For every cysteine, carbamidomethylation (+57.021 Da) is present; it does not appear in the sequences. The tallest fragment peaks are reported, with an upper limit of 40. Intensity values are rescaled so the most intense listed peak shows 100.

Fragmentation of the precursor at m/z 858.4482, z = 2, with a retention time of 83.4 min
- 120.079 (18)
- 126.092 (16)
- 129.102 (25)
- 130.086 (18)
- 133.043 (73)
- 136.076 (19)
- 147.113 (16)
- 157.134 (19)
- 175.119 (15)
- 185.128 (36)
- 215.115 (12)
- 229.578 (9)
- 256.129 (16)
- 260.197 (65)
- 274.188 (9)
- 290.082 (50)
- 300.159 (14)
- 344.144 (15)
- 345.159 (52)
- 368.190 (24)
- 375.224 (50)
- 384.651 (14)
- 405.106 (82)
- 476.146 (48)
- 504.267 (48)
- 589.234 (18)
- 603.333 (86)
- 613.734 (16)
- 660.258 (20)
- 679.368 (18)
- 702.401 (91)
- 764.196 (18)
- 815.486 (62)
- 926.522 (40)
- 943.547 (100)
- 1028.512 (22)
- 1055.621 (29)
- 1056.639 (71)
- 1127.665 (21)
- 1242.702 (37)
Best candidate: IACEDALQIVVEDIK (firm, 99%)
Chemical formula: C74H126N18O26S
Theoretical neutral mass: 1714.8811 Da
Error: +0.4 ppm
Bond coverage: 13 of 14
Organism: Plasmodium falciparum
Neutral mass: 1714.882 Da
Fragment ions: 943.547 y8 | 702.401 y6 | 603.333 y5 | 405.106 int(CED) | 133.043 imm(C(cam)) | 1056.639 y9 | 260.197 y2 | 815.486 y7 | 345.159 b3 | 290.082 int(CE) | 375.224 y3 | 504.267 y4 | 476.146 int(ACED) | 926.522 y8-NH3 | 1242.702 y11 | 185.128 b2 | 129.102 y1-H2O | 1127.665 y10 | 660.258 b6 | 157.134 a2 | 130.086 y1-NH3 | 589.234 b5 | 147.113 y1 | 344.144 int(VED)

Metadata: Taxon: Plasmodium falciparum 3D7. Recorded for this sample: strain: 3D7; material: schizont-stage parasites (saponin-lysed infected erythrocytes); treatment: vehicle (DMSO); time: 11 hours labelling, 34 to 45 hours post-invasion; medium: RPMI 1640 with Albumax II; extract: YnMyr-labelled proteins, neutravidin enriched. The protein sample was treated with trypsin for digestion. The experiment used Q Exactive as its mass spectrometer.